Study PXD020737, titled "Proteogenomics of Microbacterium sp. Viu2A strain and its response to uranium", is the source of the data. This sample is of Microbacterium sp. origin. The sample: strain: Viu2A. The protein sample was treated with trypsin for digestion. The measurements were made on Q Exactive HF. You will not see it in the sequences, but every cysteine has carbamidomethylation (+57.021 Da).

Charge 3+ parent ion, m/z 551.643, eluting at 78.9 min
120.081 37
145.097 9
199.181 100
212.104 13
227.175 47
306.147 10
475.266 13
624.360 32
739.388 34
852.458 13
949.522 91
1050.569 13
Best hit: ANPTILEPIMAVEVR
Reliability: tentative
Measured neutral mass: 1651.907 Da
Annotated peaks:
739.39: b(7)
949.52: b(9)